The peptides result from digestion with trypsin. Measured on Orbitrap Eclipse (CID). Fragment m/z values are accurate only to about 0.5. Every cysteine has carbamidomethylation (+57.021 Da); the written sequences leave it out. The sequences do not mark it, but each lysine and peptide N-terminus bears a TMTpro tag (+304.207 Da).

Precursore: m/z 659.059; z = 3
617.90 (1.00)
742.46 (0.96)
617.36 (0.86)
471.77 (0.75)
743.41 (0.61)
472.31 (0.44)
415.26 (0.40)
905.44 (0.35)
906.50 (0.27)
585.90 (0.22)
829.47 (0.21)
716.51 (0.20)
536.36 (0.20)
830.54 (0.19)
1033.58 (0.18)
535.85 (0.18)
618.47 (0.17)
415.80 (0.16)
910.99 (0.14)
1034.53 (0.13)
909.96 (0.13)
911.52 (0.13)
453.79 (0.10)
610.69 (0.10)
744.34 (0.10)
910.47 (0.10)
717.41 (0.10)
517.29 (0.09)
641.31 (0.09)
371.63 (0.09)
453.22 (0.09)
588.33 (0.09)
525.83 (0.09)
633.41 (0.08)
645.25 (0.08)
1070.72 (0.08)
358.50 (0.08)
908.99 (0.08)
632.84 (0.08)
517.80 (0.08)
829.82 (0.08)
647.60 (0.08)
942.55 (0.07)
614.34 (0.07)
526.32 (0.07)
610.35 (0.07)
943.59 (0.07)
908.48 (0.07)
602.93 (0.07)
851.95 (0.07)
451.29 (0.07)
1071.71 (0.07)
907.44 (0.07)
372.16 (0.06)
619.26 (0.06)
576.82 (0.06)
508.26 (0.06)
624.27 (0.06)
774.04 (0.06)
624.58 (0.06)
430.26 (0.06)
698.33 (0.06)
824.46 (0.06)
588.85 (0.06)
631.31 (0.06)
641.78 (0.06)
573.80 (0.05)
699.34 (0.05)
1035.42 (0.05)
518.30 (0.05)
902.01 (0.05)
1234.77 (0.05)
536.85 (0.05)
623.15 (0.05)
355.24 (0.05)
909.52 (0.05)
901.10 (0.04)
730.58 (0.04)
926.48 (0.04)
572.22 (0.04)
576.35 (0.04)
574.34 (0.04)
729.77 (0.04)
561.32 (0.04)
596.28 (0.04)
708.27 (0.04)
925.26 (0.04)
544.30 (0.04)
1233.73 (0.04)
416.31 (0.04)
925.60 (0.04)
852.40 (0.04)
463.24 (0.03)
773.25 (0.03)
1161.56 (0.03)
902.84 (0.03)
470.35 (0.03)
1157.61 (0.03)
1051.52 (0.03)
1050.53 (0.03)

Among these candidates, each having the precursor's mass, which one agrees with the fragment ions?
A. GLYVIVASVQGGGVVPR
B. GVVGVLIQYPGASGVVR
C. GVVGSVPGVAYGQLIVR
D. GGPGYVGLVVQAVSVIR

Which one? B, GVVGVLIQYPGASGVVR. Matching b and y ions: 3 for A, 17 for B, 2 for C and 2 for D.

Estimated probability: 0.99
What each peak is: y3-H2O+ at 355.24 | y8++ at 371.63 | b6++ at 415.26 | y4+ at 430.26 | y9++ at 453.22 | y5+ at 517.29 | b8++ at 535.85 | y11++ at 573.80 | y6+ at 588.33 | b4+ or b9++ at 617.36 | y7+ at 645.25 | b5+ at 716.51 | b5+ 13C at 717.41 | y8+ at 742.46 | b6+ at 829.47 | y9+ at 905.44 | b7+ at 942.55 | y10+ at 1033.58 | y10+ 13C at 1034.53 | b8+ at 1070.72 | b8+ 13C at 1071.71 | b9+ at 1233.73